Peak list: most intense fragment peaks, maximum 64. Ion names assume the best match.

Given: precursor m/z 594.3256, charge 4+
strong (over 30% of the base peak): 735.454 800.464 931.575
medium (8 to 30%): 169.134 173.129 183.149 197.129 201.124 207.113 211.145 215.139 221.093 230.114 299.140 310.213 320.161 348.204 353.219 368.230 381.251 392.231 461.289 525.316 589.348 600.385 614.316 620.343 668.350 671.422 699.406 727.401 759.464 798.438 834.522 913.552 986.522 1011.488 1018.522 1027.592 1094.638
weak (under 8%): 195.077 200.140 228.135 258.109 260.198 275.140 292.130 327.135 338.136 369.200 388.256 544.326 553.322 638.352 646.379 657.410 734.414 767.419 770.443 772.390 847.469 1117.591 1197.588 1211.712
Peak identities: 292.130 -> int AYG | 310.213 -> int VPL | 320.161 -> int YGV | 348.204 -> int PLH | 368.230 -> y(6)^2 | 388.256 -> y(3) | 461.289 -> int PLHL | 525.316 -> y(4) | 544.326 -> int PVPLH | 589.348 -> int PLHLQ | 614.316 -> b(6) | 657.410 -> int PVPLHL | 699.406 -> a(7) | 727.401 -> b(7) | 735.454 -> y(6) | 770.443 -> a(8) | 798.438 -> b(8) | 834.522 -> y(7) | 931.575 -> y(8) | 1018.522 -> b(10) | 1094.638 -> y(9) | 1117.591 -> b(11)
First choice: KLDEAGIAYGVYYPVPLHLQK, high, 99%
Mods: none | Elemental formula: C113H172N26O30 | Error: +0.0 ppm | Matched intensity: 46% | Cleavages seen: 11 of 20 | Precursor neutral mass: 2373.273 Da | Order not shown by the fragments: K1-G6, Y9-G10, P16-L17, L19-K21
Likely co-fragmented peptide: QEPLVAINIEASIRPK (3+), giving 258.109 -> b(2) | 600.385 -> y(5) | 638.352 -> b(6) | 671.422 -> y(6) | 800.464 -> y(7) | 913.552 -> y(8) | 1027.592 -> y(9) | 1211.712 -> y(11)

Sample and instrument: organism=Fusobacterium nucleatum subsp. nucleatum ATCC 23726. The sample: strain: ATCC 23726; material: cells; genome: NZ_CP028109.1. The protein sample was treated with trypsin for digestion. Instrument and fragmentation method: Orbitrap Fusion, HCD.